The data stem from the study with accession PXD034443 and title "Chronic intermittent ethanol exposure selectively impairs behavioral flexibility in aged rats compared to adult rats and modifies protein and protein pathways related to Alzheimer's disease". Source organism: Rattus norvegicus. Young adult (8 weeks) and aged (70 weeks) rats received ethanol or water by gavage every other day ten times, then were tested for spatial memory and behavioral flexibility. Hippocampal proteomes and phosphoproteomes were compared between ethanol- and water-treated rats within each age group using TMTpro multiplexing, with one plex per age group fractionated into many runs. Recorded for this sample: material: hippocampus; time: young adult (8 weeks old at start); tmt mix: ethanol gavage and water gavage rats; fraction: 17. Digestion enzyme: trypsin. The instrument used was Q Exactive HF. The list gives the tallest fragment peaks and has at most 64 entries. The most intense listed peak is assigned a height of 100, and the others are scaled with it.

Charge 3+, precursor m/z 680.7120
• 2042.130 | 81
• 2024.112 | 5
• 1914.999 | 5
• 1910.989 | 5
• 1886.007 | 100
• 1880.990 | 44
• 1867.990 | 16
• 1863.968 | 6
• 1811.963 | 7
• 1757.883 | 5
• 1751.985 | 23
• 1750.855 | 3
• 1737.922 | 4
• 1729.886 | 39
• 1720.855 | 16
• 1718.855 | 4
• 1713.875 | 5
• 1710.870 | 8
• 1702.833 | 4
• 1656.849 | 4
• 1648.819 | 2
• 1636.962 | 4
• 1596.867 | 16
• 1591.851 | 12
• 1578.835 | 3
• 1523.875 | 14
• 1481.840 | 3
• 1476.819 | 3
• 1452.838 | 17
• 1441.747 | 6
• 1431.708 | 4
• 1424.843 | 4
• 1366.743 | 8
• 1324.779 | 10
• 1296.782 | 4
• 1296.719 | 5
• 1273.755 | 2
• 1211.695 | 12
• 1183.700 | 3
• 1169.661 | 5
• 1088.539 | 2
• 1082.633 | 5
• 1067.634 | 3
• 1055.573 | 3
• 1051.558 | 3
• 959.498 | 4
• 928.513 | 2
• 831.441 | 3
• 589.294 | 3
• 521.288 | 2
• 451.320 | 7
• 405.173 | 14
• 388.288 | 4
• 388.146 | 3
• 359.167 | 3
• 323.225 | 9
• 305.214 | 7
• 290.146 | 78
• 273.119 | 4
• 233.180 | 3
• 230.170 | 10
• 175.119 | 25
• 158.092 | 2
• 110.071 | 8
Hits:
1. [TMTpro]-SEK[TMTpro]EQLQALN[Deamidated]DR (confidence 70%)
2. [TMTpro]-SEK[TMTpro]EQ[Deamidated]LQALNDR (confidence 30%)
From protein: Neurofilament heavy polypeptide (Nefh, P16884)
Position in protein: 93-104
Protein's organism: Rattus norvegicus
Measured neutral mass: 2039.114 Da
Labelled peaks (best match): 175.119 -> y1, 290.146 -> y2, 405.173 -> y3, 589.294 -> y5, 521.288 -> b2, 1082.633 -> b4, 158.092 -> y1-NH3, 273.119 -> y2-NH3, 388.146 -> y3-NH3, 305.214 -> tag ion